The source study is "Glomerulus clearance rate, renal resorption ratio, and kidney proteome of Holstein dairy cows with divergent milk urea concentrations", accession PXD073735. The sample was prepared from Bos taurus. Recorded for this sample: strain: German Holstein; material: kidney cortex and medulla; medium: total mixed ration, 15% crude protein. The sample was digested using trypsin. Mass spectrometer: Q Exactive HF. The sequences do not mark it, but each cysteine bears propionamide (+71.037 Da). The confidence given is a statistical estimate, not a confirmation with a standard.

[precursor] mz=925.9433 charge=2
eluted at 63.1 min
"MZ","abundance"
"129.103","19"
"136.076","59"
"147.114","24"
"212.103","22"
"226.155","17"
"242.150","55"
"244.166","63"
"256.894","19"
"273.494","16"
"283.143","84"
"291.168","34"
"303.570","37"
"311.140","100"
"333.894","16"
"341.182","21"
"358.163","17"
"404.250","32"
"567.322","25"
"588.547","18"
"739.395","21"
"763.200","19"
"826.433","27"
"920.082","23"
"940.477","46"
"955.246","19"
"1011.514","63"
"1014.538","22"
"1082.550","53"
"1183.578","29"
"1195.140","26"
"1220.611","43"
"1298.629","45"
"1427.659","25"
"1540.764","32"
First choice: YFLEDTAANSTAYLGSK [0.99]
Mods: none; Formula: C83H123N19O29; Calculated mass: 1849.8734 Da; Mass error: -0.7 ppm; Bonds covered: 12 of 16; Taxon: Bos taurus
Peak labels:
  129.103 y1-H2O
  136.076 imm. Y
  147.114 y1
  283.143 a2
  291.168 y3
  311.140 b2
  358.163 int LED
  404.250 y4
  567.322 y5
  739.395 y7
  826.433 y8
  940.477 y9
  1011.514 y10
  1082.550 y11
  1298.629 y13
  1427.659 y14
  1540.764 y15